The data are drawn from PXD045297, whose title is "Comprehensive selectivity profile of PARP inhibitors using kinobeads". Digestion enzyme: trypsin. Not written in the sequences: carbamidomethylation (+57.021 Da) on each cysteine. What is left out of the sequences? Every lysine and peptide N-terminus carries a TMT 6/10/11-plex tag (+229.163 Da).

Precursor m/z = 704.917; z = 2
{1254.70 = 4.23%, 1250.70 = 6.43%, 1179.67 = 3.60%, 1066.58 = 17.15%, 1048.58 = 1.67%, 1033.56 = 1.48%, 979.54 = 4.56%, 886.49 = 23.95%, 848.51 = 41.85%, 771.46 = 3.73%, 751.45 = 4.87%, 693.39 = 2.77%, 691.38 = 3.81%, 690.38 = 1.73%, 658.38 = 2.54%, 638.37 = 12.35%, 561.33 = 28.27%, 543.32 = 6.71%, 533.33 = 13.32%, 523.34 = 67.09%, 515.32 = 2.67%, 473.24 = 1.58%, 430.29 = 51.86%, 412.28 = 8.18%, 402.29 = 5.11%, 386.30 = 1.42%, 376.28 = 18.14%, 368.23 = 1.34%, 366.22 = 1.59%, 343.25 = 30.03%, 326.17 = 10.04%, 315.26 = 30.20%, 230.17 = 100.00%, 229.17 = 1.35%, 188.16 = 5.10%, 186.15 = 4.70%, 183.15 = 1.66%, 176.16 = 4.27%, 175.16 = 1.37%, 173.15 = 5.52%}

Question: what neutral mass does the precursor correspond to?
A neutral mass of 1407.819 Da follows from (m/z − 1.00728) × 2.

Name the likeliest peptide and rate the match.
  ISMPLDFK (confidence 99%)

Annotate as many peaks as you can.
m/z 230.17: intact tag
m/z 315.26: a1
m/z 326.17: int. PLD
m/z 343.25: b1
m/z 376.28: y1
m/z 402.29: a2
m/z 412.28: b2-H2O
m/z 430.29: b2
m/z 473.24: int. PLDF
m/z 523.34: y2
m/z 533.33: a3
m/z 543.32: b3-H2O
m/z 561.33: b3
m/z 638.37: y3
m/z 658.38: b4
m/z 751.45: y4
m/z 771.46: b5
m/z 848.51: y5
m/z 886.49: b6
m/z 979.54: y6
m/z 1033.56: b7
m/z 1066.58: y7

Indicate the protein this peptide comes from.
Mitogen-activated protein kinase kinase kinase 11 (MAP3K11, Q16584), residues 492 to 499.

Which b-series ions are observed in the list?
b1, b2, b3, b4, b5, b6 and b7.

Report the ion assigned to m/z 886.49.
Peak m/z 886.49 -> b6: the first 6 residues (ISMPLD), charge 1+.

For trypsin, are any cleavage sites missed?
Zero missed sites.